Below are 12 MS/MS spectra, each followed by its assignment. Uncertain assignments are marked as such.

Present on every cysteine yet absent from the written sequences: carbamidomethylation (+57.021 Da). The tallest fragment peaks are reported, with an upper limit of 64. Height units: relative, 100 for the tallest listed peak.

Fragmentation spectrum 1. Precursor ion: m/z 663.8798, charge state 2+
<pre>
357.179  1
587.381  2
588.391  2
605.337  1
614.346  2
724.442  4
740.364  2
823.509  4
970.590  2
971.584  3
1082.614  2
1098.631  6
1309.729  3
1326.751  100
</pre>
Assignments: 1326.751 parent, 1098.631 y8, 724.442 y5, 823.509 y6, 740.364 b6, 970.590 y7, 587.381 y4, 614.346 y9^2, 357.179 b3, 605.337 y9-18^2
Putative peptide: VEQFVHK[hydroxyisobutyryl]VVR 0.85

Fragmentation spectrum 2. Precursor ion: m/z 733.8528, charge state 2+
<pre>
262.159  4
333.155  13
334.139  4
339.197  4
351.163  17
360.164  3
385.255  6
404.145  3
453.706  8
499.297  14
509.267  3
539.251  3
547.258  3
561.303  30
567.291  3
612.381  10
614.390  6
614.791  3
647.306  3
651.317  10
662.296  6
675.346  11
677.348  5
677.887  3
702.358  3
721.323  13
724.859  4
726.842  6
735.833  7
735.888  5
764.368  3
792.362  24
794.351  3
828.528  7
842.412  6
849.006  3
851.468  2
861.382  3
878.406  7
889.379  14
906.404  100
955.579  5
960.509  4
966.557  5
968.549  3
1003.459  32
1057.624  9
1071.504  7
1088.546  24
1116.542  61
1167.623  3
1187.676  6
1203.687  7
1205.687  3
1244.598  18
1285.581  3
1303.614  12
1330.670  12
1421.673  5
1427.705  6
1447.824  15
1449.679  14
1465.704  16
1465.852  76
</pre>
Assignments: 906.404 b7, 1116.542 b9, 1003.459 b8, 561.303 y5, 1088.546 a9, 792.362 b6, 1244.598 b10, 351.163 y3, 889.379 b7-17, 721.323 b5, 333.155 y3-18, 675.346 y6, 651.317 b11^2, 453.706 b7^2, 878.406 a7, 842.412 b7-64, 334.139 y3-17, 960.509 y8, 547.258 internal M[Oxidation]K[hydroxyisobutyryl]AN, 764.368 a6
Putative peptide: MLDM[Oxidation]K[hydroxyisobutyryl]ANPIQGF 0.60; else M[Oxidation]LDMK[hydroxyisobutyryl]ANPIQGF 0.30
The peaks do not settle the modification site.

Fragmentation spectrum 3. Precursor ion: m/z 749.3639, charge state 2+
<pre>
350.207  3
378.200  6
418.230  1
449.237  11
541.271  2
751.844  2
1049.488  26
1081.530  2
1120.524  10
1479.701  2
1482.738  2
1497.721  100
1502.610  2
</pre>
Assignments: 1497.721 parent, 1049.488 y10, 449.237 b3, 1120.524 y11, 378.200 b2, 350.207 a2, 418.230 y4
Putative peptide: K[hydroxyisobutyryl]YAPGYNAEVGDK 0.40

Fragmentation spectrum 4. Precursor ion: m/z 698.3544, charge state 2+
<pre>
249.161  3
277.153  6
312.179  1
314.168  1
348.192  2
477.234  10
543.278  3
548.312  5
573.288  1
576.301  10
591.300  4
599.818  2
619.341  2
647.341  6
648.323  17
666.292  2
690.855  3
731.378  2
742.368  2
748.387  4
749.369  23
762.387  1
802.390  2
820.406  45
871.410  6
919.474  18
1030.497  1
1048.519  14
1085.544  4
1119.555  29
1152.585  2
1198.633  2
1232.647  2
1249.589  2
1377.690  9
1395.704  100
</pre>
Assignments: 1395.704 parent, 820.406 y7, 1119.555 y10, 749.369 y6, 919.474 y8, 648.323 y5, 1048.519 y9, 576.301 b5, 477.234 b4, 277.153 b2, 647.341 b6, 548.312 a5, 591.300 y4, 748.387 b7, 249.161 a2, 348.192 b3, 619.341 a6, 1232.647 y11, 1249.589 b11, 802.390 y7-18, 573.288 y4-18, 1030.497 y9-18
Putative peptide: YLAEVATGDDK[hydroxyisobutyryl]K 0.90

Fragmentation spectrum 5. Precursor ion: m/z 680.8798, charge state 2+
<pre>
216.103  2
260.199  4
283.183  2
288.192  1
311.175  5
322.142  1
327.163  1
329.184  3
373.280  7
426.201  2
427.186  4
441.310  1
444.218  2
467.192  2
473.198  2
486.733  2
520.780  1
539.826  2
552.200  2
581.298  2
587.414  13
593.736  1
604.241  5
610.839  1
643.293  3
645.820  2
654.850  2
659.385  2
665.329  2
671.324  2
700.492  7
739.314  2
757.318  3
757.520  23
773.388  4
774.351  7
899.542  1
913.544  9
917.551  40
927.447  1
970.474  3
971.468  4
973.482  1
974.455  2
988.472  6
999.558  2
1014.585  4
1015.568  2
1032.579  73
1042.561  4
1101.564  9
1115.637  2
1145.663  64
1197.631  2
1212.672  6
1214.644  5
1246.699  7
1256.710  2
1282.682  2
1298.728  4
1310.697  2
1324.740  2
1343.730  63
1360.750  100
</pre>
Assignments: 1360.750 parent, 1032.579 y8, 1145.663 y9, 917.551 y7, 757.520 y6, 587.414 y4, 1101.564 b9, 1246.699 y10, 373.280 y3, 700.492 y5, 774.351 b7, 988.472 b8, 1214.644 b10, 311.175 b3-18, 604.241 b5, 427.186 b4-17, 260.199 y2, 1014.585 y8-18, 971.468 b8-17, 970.474 b8-18, 757.318 b7-17, 329.184 b3, 1197.631 b10-17, 426.201 b4-18, 1015.568 y8-17, 441.310 internal LK[hydroxyisobutyryl]I
Putative peptide: NTLDCGLK[hydroxyisobutyryl]ILK 0.90

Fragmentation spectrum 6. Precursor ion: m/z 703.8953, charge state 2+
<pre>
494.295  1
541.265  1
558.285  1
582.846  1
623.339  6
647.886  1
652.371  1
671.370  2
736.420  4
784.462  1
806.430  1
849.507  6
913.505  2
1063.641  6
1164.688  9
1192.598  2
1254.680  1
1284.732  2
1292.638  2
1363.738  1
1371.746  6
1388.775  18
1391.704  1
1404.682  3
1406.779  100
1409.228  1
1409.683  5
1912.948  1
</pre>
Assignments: 1406.779 parent, 1164.688 y9, 623.339 y5, 1063.641 y8, 849.507 y7, 736.420 y6, 671.370 b5, 913.505 b7, 784.462 b6, 494.295 y4, 582.846 y9^2, 541.265 b4-17, 558.285 b4
Putative peptide: NQTK[hydroxyisobutyryl]LIEFLSK 0.90

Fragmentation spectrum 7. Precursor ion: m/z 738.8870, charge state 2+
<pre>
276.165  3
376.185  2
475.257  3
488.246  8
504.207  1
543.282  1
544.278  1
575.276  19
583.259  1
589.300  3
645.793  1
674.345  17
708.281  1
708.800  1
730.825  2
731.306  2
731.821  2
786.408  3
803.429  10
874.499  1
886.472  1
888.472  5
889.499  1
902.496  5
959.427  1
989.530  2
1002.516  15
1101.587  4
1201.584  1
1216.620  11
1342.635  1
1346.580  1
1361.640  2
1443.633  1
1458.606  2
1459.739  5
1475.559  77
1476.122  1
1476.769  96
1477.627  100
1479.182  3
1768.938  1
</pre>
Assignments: 1476.769 parent, 575.276 y5, 674.345 y6, 1002.516 y8, 1216.620 y10, 803.429 b6, 488.246 y4, 888.472 y7, 902.496 b7, 1101.587 y9, 589.300 b5, 276.165 y2, 475.257 b4, 786.408 b6-17, 376.185 b3, 989.530 b8, 874.499 a7
Putative peptide: FLDVNK[hydroxyisobutyryl]VSPDTR 0.90

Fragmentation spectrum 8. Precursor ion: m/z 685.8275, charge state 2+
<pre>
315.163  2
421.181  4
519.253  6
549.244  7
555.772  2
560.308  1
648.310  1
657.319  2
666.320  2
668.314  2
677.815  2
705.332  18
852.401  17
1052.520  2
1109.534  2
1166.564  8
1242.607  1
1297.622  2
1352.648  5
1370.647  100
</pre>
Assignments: 1370.647 parent, 705.332 y6, 852.401 y7, 1166.564 y10, 549.244 y4, 519.253 b5, 421.181 y3, 315.163 internal GGK[Lactyl], 1109.534 y9, 666.320 b6, 1052.520 y8, 657.319 y11^2, 648.310 y5
Putative peptide: GFGGK[Lactyl]FGVQMDR 0.90

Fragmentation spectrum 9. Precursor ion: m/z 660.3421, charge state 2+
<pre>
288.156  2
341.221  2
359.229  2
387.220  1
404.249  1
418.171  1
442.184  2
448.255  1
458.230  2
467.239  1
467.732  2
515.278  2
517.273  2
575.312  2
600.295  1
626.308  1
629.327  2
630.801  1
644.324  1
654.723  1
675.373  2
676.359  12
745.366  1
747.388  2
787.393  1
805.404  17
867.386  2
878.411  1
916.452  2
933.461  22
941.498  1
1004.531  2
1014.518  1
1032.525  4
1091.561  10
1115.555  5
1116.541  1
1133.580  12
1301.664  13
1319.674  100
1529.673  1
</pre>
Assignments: 1319.674 parent, 933.461 y7, 805.404 y6, 676.359 y5, 1133.580 y9, 1115.555 y9-18, 1032.525 y8, 575.312 y4, 288.156 b3, 359.229 a4, 458.230 y7-18^2, 916.452 y7-17, 515.278 b5, 745.366 b7, 626.308 b6-18, 1014.518 y8-18, 644.324 b6, 1116.541 y9-17, 387.220 b4, 467.239 y7^2, 787.393 y6-18, 941.498 b8-18
Putative peptide: SVTVQETK[hydroxyisobutyryl]EGR 0.90

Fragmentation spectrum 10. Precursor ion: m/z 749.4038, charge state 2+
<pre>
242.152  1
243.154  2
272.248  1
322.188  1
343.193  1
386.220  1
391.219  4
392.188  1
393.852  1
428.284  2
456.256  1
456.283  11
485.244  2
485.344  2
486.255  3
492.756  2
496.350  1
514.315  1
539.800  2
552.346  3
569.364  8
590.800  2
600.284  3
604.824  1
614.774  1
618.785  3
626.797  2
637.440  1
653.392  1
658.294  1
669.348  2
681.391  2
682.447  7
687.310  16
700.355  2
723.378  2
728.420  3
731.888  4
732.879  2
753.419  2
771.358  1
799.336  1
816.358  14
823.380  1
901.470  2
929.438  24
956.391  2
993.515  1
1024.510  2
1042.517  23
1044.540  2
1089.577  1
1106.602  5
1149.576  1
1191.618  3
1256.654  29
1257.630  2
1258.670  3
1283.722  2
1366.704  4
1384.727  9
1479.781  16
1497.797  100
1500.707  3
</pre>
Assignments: 1497.797 parent, 1256.654 y9, 929.438 y7, 1042.517 y8, 687.310 y5, 816.358 y6, 456.283 b3, 1384.727 y10, 569.364 b4, 682.447 b5, 1366.704 y10-18, 600.284 y4, 552.346 b4-17, 428.284 a3, 1024.510 y8-18, 485.244 y3, 799.336 y6-17, 322.188 y2, 242.152 b2
Putative peptide: LQK[hydroxyisobutyryl]LLESDYFR 0.90

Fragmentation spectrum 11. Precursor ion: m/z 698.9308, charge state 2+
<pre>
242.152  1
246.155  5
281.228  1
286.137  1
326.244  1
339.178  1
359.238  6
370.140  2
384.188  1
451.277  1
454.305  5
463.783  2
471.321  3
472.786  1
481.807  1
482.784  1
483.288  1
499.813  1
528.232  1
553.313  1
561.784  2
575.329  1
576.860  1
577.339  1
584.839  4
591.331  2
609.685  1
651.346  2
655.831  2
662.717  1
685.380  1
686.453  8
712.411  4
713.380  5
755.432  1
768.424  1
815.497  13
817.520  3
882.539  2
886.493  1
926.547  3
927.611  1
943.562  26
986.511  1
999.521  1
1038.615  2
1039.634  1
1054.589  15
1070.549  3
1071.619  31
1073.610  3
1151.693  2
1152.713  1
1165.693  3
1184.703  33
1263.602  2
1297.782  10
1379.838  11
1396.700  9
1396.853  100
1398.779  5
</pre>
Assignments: 1396.853 parent, 1184.703 y9, 1071.619 y8, 943.562 y7, 1054.589 y8-17, 815.497 y6, 1297.782 y10, 686.453 y5, 359.238 y3, 454.305 b4, 246.155 y2, 1038.615 b8, 1151.693 b9, 483.288 internal LLQQ, 326.244 b3
Putative peptide: VLLQQEK[hydroxyisobutyryl]IIAR 0.90

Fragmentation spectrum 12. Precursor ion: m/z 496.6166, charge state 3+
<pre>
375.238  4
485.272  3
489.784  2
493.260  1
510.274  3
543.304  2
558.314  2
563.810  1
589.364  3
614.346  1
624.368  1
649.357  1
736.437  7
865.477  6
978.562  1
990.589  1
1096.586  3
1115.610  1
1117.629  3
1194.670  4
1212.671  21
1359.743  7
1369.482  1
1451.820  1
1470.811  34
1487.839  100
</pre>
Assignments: 1487.839 parent, 1212.671 y9, 1359.743 y10, 736.437 y5, 865.477 y6, 1194.670 y9-18, 375.238 y3, 589.364 y4, 1096.586 b8-17, 558.314 y8^2, 489.784 y7^2, 1115.610 y8, 493.260 b4-17, 978.562 y7
Putative peptide: KFPHLEFK[hydroxyisobutyryl]SIR 0.85

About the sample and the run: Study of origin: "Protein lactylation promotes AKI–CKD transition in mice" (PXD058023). Sample from Mus musculus. Digestion of the proteins employed trypsin. Spectrometer: timsTOF Pro. Fragment m/z values are singly charged equivalents where a charge could be assigned, and as recorded otherwise.